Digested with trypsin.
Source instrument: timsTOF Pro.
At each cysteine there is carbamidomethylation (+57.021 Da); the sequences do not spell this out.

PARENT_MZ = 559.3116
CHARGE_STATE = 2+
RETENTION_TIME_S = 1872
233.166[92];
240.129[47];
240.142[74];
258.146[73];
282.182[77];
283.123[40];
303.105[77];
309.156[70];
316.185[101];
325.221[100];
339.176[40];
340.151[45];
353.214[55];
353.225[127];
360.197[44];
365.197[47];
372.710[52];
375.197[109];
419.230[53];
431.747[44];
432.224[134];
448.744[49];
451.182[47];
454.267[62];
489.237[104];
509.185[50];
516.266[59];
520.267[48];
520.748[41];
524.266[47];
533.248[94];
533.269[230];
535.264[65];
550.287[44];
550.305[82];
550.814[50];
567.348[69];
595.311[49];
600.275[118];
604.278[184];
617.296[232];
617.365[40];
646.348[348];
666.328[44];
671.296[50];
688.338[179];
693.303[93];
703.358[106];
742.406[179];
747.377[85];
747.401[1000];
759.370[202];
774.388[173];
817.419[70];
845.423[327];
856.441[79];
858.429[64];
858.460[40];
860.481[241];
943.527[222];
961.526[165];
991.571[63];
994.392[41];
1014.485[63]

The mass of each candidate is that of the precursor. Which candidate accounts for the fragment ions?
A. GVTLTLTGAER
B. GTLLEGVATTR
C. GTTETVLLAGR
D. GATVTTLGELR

GVTLTLTGAER, candidate A. The number of matched b and y ions is 9 for A, 1 for B, 1 for C and 1 for D.

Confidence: very strong
What each peak is:
b3: 258.146
internal-TLT: 316.185
b4-H2O: 353.214
y7-H2O^2+: 365.197
y3: 375.197
y4: 432.224
b5-H2O: 454.267
y5: 533.269
parent-H2O^2+: 550.305
b6-H2O: 567.348
y6: 646.348
y7: 747.401
y8: 860.481
b10: 943.527
y9: 961.526